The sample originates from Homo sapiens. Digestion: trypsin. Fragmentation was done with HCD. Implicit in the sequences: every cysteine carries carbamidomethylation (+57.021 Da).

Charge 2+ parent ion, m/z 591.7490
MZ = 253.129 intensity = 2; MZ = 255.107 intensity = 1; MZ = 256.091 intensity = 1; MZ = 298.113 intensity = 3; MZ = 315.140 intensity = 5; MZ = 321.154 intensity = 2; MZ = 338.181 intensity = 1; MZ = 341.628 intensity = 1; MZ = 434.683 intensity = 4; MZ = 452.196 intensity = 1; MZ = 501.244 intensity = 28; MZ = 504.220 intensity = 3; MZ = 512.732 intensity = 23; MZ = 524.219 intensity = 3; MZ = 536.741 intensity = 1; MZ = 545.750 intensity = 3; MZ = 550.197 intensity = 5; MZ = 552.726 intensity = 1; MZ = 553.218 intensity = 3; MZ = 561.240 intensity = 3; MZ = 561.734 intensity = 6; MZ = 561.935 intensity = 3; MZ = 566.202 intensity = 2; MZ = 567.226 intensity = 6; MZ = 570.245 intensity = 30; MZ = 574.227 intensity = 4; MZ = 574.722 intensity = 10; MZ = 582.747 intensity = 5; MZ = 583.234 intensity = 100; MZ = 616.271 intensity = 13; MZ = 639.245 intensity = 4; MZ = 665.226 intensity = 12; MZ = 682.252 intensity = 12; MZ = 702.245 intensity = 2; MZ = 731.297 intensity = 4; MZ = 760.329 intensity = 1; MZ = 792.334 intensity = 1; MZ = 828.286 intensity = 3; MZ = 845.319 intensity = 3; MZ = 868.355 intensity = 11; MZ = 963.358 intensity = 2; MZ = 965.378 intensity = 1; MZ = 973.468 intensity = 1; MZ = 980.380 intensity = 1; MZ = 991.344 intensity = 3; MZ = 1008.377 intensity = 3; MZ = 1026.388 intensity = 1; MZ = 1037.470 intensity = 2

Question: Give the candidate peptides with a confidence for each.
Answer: [+43.0058]-DRHDDYYR - 99%

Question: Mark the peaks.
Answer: 298.113 (b2-17) | 315.140 (b2) | 321.154 (y2-17) | 338.181 (y2) | 341.628 (b5^2) | 434.683 (y6^2) | 452.196 (b3) | 501.244 (y3) | 504.220 (y7-17^2) | 512.732 (y7^2) | 524.219 (internal RHDD) | 550.197 (b4-17) | 567.226 (b4) | 582.747 (prec-18^2) | 583.234 (prec-17^2) | 616.271 (y4) | 665.226 (b5-17) | 682.252 (b5) | 731.297 (y5) | 828.286 (b6-17) | 845.319 (b6) | 868.355 (y6) | 980.380 (a7) | 991.344 (b7-17) | 1008.377 (b7)